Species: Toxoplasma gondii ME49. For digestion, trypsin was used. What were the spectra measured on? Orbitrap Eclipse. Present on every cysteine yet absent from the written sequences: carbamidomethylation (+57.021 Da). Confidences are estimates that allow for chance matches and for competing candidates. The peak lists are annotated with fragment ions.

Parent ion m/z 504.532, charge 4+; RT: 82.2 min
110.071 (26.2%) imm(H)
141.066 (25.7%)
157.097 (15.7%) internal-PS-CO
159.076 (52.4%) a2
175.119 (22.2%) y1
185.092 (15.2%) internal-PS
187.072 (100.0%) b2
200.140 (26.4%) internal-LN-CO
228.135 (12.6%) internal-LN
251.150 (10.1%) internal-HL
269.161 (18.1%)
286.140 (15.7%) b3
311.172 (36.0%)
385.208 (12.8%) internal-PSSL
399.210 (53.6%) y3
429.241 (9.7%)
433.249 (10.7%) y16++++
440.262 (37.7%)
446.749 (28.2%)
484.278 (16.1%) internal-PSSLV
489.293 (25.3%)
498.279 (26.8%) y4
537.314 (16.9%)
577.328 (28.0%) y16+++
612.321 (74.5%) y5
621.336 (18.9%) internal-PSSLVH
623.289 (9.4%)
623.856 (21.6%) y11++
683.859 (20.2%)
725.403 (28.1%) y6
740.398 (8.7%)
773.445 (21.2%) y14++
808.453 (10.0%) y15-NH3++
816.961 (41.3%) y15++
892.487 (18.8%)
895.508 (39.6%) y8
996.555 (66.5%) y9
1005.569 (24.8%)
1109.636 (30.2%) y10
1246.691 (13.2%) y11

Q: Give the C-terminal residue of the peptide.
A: Arginine, i.e. R.

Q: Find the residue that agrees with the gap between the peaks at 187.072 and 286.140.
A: Measured gap 99.068 versus residue mass 99.068: a match to valine (V).

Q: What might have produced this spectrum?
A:
  GEVPSSLVHLTGLLNVSHR	99%